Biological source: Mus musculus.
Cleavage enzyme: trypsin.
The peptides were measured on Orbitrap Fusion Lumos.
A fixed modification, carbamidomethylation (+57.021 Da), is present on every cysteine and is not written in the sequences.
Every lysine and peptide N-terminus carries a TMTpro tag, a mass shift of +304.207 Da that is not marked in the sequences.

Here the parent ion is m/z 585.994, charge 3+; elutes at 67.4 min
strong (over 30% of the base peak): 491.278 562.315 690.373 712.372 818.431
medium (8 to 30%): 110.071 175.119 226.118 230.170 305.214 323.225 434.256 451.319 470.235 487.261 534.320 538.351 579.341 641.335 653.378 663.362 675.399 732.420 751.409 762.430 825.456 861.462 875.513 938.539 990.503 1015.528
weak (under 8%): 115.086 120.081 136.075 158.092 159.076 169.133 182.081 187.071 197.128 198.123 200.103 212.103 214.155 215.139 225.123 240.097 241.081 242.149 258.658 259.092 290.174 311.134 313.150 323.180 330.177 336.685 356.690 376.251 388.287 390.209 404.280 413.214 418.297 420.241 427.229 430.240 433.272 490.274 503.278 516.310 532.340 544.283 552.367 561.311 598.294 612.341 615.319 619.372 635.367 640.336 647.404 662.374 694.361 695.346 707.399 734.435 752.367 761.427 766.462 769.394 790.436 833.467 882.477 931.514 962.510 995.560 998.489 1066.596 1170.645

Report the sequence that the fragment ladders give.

Converting the precursor at m/z 585.994 (3+) to neutral mass gives 1754.960 Da.

The y ladder begins at 19.018 (water plus a proton) and is read from the C-terminus:
y1 175.119: +156.101 = R
y3 390.209: +215.090 = a gap consistent with N + T, or Q + S
y4 487.261: +97.052 = P
y5 615.319: +128.058 = Q
y6 712.372: +97.053 = P
y7 825.456: +113.084 = L/I
y8 938.539: +113.083 = L/I
y9 1066.596: +128.057 = Q
MH+ - last y ion: 689.37 = a stretch that the mass alone does not identify

b series, reading in from the N-terminus, initial value a proton (1.007):
b1 376.251: +375.244 = A with the terminal +304.21
b2 491.278: +115.027 = D
b3 562.315: +71.037 = A
b4 690.373: +128.058 = Q
b5 818.431: +128.058 = Q
b6 931.514: +113.083 = L/I

Sequence with mass gaps: ADAQQLLPQP[gap 215.090]R. Leu and Ile weigh the same, so both are written L.

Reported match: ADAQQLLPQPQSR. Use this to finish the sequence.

QS accounts for the 215.090 gap (calc. 215.091).
Its calculated mass is 1754.960 Da, and the precursor gives 1754.960.

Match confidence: 0.99
Peak identities: 712.37 (y6), 562.32 (b3), 491.28 (b2), 690.37 (b4), 818.43 (b5), 487.26 (y4), 470.24 (y4-NH3), 226.12 (int. PQ), 825.46 (y7), 175.12 (y1), 305.21 (whole tag), 938.54 (y8), 534.32 (a3), 376.25 (b1), 187.07 (int. DA), 931.51 (b6), 790.44 (a5), 198.12 (int. PQ-CO), 662.37 (a4), 695.35 (y6-NH3), 158.09 (y1-NH3), 200.10 (int. AQ), 313.15 (int. PQS), 159.08 (int. DA-CO), 615.32 (y5), 356.69 (y6++), 598.29 (y5-NH3), 694.36 (y6-H2O), 214.16 (int. QL-CO), 1066.60 (y9), 390.21 (y3), 242.15 (int. QL)